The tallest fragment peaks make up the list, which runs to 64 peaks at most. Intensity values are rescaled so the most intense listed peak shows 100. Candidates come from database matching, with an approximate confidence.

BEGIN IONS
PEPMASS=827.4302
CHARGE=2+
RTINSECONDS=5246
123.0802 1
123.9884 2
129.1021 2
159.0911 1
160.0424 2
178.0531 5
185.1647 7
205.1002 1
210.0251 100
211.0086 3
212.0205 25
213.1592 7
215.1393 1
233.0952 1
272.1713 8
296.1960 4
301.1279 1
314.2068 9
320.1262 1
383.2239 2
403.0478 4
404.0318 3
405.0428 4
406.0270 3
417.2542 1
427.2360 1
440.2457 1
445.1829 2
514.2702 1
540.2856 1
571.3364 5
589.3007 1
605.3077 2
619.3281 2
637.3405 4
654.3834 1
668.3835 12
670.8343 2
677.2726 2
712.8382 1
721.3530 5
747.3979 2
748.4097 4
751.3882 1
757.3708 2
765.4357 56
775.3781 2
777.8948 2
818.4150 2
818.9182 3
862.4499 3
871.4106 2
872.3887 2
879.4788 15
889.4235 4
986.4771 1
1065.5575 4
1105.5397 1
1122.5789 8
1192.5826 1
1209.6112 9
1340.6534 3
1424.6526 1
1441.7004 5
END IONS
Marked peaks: 417.2542 = y3 +NRK, 571.3364 = y5 +PG, 668.3835 = y6 +P, 765.4357 = y7 +P, 383.2239 = y7 2+, 879.4788 = y8 +N, 440.2457 = y8 2+, 1065.5575 = y9 +W, 1122.5789 = y10 +G, 1209.6112 = y11 +S, 605.3077 = y11 2+, 1340.6534 = y12 +M, 670.8343 = y12 2+, 1441.7004 = y13 +T, 721.3530 = y13 2+, 777.8948 = y14 2+ +L, 213.1592 = b2 +VL, 314.2068 = b3 +T, 589.3007 = b6 +MSG, 775.3781 = b7 +W, 889.4235 = b8 +N, 986.4771 = b9 +P, 129.1021 = y1-H2O, 748.4097 = y7-NH3, 862.4499 = y8-NH3, 1192.5826 = y11-NH3, 712.8382 = y13-NH3 2+, 296.1960 = b3-H2O, 427.2360 = b4-H2O, 514.2702 = b5-H2O, 757.3708 = b7-H2O, 871.4106 = b8-H2O, 872.3887 = b8-NH3, 185.1647 = a2, 818.9182 = precursor-NH3 2+, 205.1002 = internal-TM-CO, 215.1393 = internal-LT, 233.0952 = internal-TM, 301.1279 = internal-WN, 320.1262 = internal-TMS, 445.1829 = internal-SGWN, 619.3281 = internal-PPPGNR, 159.0911 = Imm-W
Top hit: VLTMSGWNPPPGNRK - secure, 99%
Formula: C73H116N22O20S | Calculated mass: 1652.8457 Da | Error: +0.1 ppm | Share of listed intensity explained: 53% | Bond coverage: 11 of 14 | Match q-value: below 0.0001

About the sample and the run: The study's record names Homo sapiens and Mus musculus. Protein digestion was performed with trypsin. The instrument was Q Exactive.